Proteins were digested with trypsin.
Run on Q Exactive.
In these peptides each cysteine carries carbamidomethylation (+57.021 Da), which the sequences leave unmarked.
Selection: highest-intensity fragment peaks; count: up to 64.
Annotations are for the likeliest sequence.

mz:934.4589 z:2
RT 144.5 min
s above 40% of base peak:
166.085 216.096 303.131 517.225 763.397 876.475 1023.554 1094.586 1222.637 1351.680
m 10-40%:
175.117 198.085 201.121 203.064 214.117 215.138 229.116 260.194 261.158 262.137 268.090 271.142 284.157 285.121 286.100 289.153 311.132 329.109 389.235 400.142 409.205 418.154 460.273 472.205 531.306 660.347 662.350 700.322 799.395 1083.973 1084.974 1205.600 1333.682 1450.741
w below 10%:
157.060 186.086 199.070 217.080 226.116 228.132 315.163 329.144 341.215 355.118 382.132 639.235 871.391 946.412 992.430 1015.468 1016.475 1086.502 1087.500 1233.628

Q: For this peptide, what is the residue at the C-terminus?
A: Lysine [K].

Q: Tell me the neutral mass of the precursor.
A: 1866.903 Da, from (m/z − 1.00728) × 2.

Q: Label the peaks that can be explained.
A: y2+ 260.194; y3+ 389.235; y4+ 460.273; y5+ 531.306; y6+ 662.350; y7+ 763.397; y8+ 876.475; y9+ 1023.554; y10+ 1094.586; y11+ 1222.637; y12+ 1351.680; y13+ 1450.741; b2+ 203.064; b4+ 418.154; b5+ 517.225; b9+ 992.430; y11-NH3+ 1205.600; y12-H2O+ 1333.682; b3-H2O+ 286.100; b4-H2O+ 400.142; b10-H2O+ 1087.500; internal TN-H2O 198.085; internal VE-CO 201.121; internal NV 214.117; internal IT 215.138; internal TN 216.096; internal VE 229.116; internal FI 261.158; internal EQA-H2O 311.132; internal TNV 315.163; internal EQA 329.144

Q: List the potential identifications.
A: DSTNVEQAFITMAAEIK
Confidence in the match: firm
Other candidates: none

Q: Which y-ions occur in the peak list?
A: y2, y3, y4, y5, y6, y7, y8, y9, y10, y11, y12 and y13.

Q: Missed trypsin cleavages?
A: The peptide contains none.

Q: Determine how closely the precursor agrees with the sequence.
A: The error is 0.0 ppm relative to the theoretical m/z of 934.4589.

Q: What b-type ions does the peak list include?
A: b2, b4, b5 and b9.